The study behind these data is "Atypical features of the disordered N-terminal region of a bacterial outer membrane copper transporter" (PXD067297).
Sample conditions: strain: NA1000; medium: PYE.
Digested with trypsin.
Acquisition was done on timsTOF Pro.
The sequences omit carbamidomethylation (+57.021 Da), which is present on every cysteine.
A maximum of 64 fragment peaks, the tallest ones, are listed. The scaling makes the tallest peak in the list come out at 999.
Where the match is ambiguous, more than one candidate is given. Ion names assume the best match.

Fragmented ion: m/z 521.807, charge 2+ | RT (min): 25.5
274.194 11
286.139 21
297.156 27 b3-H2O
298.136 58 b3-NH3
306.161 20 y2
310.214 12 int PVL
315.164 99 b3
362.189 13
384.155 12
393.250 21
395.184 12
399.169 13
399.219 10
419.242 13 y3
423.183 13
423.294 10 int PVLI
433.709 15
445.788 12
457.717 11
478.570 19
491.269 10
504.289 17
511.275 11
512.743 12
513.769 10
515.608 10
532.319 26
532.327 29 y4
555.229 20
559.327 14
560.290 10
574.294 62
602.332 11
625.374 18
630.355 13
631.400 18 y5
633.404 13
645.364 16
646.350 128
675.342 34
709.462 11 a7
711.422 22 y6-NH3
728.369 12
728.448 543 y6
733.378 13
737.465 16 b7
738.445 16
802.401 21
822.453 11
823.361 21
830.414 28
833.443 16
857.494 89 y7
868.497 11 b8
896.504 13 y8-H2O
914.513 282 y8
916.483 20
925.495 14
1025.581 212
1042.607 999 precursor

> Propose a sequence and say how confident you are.
  KGEPVLIMR: confident, 99%

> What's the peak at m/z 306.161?
What appears at m/z 306.161 is y2, namely the last 2 residues (MR), charge 1+.

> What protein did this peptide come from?
YjgP/YjgQ family membrane permease (CCNA_01762, A0A0H3C867), residues 198 to 206.

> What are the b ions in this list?
b3, b7 and b8.

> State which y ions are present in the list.
y2, y3, y4, y5, y6, y7 and y8.